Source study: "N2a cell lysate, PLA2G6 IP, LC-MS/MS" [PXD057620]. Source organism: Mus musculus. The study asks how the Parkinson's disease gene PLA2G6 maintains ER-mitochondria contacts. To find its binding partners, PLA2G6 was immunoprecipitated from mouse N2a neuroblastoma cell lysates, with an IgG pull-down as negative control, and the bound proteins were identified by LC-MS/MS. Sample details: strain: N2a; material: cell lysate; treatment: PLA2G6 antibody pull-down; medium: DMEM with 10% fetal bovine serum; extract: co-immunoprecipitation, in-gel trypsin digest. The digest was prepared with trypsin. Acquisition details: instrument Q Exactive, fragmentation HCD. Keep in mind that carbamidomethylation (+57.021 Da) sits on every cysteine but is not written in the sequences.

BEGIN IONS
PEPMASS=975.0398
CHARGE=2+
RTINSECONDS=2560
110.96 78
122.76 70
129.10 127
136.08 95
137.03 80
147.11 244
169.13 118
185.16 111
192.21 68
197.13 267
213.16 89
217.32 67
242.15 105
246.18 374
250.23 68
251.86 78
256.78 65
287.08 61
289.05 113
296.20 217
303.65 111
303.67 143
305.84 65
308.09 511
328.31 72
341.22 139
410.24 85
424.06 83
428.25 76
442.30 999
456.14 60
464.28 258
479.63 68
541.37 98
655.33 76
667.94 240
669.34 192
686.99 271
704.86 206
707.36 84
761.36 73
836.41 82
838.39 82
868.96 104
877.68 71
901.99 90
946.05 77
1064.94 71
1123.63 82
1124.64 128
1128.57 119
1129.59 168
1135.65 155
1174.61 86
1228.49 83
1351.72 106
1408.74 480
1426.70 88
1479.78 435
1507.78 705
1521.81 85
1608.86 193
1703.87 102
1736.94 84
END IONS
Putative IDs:
1. VLQSLGSEPIQYAVPVVK plus a sodium ion in place of a proton (+21.982 Da), site not determined, 90%
Source protein: Unconventional myosin-Ic (Myo1c, Q9WTI7) | Position in protein: 910-927 | Taxon: Mus musculus
Marked peaks: 442.30 y4, 1507.78 b14, 1408.74 y13, 1479.78 a14, 246.18 y2, 197.13 VP internal, 147.11 y1, 296.20 VPV internal, 1608.86 y15, 341.22 b3, 129.10 y1-H2O, 169.13 VP-CO internal, 185.16 a2, 1351.72 y12, 242.15 LQ internal, 868.96 y16^2, 541.37 y5, 136.08 imm Y, 213.16 b2, 1174.61 b11, 1521.81 y14, 410.24 b4-H2O, 1736.94 y16, 836.41 b8, 428.25 b4